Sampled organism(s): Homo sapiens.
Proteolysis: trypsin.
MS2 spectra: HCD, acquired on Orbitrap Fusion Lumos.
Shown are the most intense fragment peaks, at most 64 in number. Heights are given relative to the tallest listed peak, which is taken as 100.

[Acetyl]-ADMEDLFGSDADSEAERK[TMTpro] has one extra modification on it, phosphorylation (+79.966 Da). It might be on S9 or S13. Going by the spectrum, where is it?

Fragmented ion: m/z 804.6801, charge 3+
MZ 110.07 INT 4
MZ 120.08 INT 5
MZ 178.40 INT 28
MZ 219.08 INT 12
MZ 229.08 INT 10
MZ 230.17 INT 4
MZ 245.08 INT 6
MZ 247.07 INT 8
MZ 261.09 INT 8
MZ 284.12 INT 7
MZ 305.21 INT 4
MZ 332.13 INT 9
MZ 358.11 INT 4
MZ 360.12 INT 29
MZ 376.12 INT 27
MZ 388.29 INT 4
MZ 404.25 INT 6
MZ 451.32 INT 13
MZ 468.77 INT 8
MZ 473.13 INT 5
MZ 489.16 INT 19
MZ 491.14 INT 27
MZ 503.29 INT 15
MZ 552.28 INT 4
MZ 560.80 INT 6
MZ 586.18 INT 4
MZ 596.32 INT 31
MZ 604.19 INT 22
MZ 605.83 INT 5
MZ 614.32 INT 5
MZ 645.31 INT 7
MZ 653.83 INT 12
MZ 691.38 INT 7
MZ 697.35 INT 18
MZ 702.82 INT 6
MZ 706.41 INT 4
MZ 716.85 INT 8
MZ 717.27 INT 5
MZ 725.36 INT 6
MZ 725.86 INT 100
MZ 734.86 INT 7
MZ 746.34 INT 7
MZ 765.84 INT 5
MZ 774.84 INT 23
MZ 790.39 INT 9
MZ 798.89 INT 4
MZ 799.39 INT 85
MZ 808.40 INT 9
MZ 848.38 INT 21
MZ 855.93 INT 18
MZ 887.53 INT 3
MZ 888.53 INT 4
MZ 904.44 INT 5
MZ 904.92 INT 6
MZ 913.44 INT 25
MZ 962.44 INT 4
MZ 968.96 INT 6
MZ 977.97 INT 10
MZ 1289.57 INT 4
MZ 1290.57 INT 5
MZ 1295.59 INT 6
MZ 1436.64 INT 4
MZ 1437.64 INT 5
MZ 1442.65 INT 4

Judged by y6^2+ at 552.28, y8^2+ at 645.31 and y9^2+ at 702.82, the fit is to S13 and not to S9. site: S13 | peptide: [Acetyl]-ADMEDLFGSDADS[Phospho]EAERK[TMTpro].

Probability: 0.99
Marked peaks: 120.08 [F immonium]; 219.08 [int DM-28]; 229.08 [b2]; 245.08 [int ED]; 247.07 [int DM]; 261.09 [int ME]; 305.21 [cleaved tag]; 332.13 [a3]; 358.11 [int DME-18]; 360.12 [b3]; 376.12 [int DME]; 404.25 [y4^2+]; 451.32 [y1]; 468.77 [y5^2+]; 489.16 [b4]; 491.14 [int DMED]; 503.29 [y6-98^2+]; 552.28 [y6^2+]; 560.80 [y7-98^2+]; 586.18 [b5-18]; 596.32 [y8-98^2+]; 604.19 [b5]; 645.31 [y8^2+]; 653.83 [y9-98^2+]; 697.35 [y10-98^2+]; 702.82 [y9^2+]; 717.27 [b6]; 725.86 [y11-98^2+]; 746.34 [y10^2+]; 765.84 [y11-18^2+]; 774.84 [y11^2+]; 799.39 [y12-98^2+]; 848.38 [y12^2+]; 855.93 [y13-98^2+]; 904.92 [y13^2+]; 913.44 [y14-98^2+]; 962.44 [y14^2+]; 977.97 [y15-98^2+]